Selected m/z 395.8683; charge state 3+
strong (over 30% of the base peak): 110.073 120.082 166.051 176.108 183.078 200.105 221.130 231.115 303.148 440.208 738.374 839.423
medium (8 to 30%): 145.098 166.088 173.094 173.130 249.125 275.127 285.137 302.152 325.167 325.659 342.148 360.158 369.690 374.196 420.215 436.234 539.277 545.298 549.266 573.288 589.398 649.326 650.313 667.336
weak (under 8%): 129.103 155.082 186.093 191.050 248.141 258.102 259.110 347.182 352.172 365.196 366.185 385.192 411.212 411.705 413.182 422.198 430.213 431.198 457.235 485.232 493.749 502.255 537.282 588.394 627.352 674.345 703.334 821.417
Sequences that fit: {"AQFTAQVHHF": "firm, 99%"}
Modified residues: none
Calculated monoisotopic mass: 1184.5727 Da
Mass error: +8.7 ppm
Cleavages seen: 8 of 9
From protein: Mitochondrial import inner membrane translocase subunit Tim8 B (TIMM8B, Q9Y5J9)
Position in protein: 23-32
Precursor neutral mass: 1184.583 Da
Peak assignments:
120.08,imm F
303.15,y2
738.37,y6
200.11,b2
183.08,b2-NH3
221.13,int. FT-CO
440.21,y3
231.12,int. FT-H2O
110.07,imm H
839.42,y7
539.28,y4
650.31,y5-NH3
420.22,y7++
275.13,int. HH
249.13,int. FT
667.34,y5
145.10,int. TA-CO
369.69,y6++
325.66,y5-NH3++
436.23,int. AQVH
374.20,int. VHH
166.09,y1
285.14,y2-H2O
549.27,y9-NH3++
173.09,int. TA
155.08,int. TA-H2O
411.21,y7-H2O++
365.20,int. QVH
431.20,b4-NH3
493.75,y8++
411.71,y7-NH3++
430.21,b4-H2O
502.26,int. QVHH
422.20,y3-H2O
485.23,y8-NH3++
821.42,y7-H2O

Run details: Sample species: Homo sapiens. For these spectra the fragmentation method was HCD.